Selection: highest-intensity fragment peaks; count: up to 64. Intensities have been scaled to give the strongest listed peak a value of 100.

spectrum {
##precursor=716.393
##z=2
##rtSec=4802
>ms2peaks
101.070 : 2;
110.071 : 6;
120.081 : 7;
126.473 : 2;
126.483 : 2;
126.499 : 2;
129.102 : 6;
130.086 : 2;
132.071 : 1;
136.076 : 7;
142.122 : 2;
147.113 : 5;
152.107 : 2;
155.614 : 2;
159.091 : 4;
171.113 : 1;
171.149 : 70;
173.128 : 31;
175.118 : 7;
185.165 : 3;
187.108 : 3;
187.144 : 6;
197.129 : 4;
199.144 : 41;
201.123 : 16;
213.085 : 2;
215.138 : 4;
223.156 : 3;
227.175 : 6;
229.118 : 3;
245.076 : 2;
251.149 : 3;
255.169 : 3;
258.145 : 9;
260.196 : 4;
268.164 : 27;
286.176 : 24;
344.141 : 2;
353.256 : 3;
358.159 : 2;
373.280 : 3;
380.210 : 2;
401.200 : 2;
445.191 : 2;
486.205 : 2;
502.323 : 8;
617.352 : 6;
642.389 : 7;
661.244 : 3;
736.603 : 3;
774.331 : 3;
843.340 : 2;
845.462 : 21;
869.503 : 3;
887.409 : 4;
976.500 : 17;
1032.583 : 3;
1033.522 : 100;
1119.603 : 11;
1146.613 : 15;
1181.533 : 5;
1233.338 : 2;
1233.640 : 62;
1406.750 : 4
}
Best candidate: VVSIGMEVDELLK, probability 99%
Modifications: none | Molecular formula: C63H110N14O21S | Intensity explained: 78% | Bond coverage: 10 of 12 | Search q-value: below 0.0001 | Measured neutral mass: 1430.771 Da
Peaks accounted for: 129.102 [y1-H2O], 130.086 [y1-NH3], 147.113 [y1], 171.113 [int. IG], 171.149 [a2], 173.128 [int. SI-CO], 187.108 [int. VS], 199.144 [b2], 201.123 [int. SI], 227.175 [int. LL], 229.118 [int. EV], 245.076 [int. DE], 258.145 [int. SIG], 260.196 [y2], 268.164 [b3-H2O], 286.176 [b3], 358.159 [int. DEL], 373.280 [y3], 502.323 [y4], 617.352 [y5], 845.462 [y7], 976.500 [y8], 1033.522 [y9], 1146.613 [y10], 1233.640 [y11]

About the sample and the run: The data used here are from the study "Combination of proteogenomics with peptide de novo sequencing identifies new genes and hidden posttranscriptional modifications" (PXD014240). The origin of the sample is Sordaria macrospora. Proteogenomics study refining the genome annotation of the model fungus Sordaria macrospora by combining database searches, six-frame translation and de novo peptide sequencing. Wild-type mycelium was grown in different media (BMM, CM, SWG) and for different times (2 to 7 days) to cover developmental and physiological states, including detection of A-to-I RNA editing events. Experimental condition: strain: R19027 (wild type); genotype: wild type; genome: PRJNA391581; material: mycelium; time: 7 days; medium: BMM liquid medium; method: trypsin digestion, pH 8. Protease used: trypsin.